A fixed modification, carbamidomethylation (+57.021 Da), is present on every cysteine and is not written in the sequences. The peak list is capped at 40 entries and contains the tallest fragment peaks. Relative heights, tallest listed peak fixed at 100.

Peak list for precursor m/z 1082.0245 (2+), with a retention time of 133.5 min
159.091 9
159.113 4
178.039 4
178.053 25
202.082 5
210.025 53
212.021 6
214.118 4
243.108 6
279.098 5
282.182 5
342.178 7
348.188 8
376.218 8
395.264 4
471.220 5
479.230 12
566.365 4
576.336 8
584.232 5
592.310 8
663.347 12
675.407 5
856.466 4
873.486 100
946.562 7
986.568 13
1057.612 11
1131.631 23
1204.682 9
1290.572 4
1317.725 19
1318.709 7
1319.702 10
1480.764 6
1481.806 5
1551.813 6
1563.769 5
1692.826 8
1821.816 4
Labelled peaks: 348.188 y3 +NSK, 479.230 y4 +M, 592.310 y5 +L, 663.347 y6 +A, 873.486 y8 +PI, 986.568 y9 +I, 1057.612 y10 +A, 1204.682 y11 +F, 1319.702 y12 +D, 1563.769 y14 +ED, 1692.826 y15 +E, 214.118 b2 +VN, 342.178 b3 +Q, 471.220 b4 +E, 856.466 y8-NH3, 202.082 internal-NS, 243.108 internal-NQ, 282.182 internal-AIP, 395.264 internal-AIPI
Peptide: VNQEEEDDFAIPIALMNSK
Confidence in the match: 90%
PTMs: none
Elemental formula: C93H147N23O34S
Monoisotopic mass: 2162.0201 Da
Mass error: +6.6 ppm
Matched intensity: 52%
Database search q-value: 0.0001
Precursor neutral mass: 2162.034 Da
Residues whose order the peaks leave open: V1-N2, E6-D7, P12-I13, N17-K19

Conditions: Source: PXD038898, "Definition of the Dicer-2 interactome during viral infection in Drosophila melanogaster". Organism: Drosophila melanogaster. Sample conditions: material: whole adult flies; extract: anti-GFP immunoprecipitate. For digestion, trypsin was used. The instrument in this experiment was Q Exactive.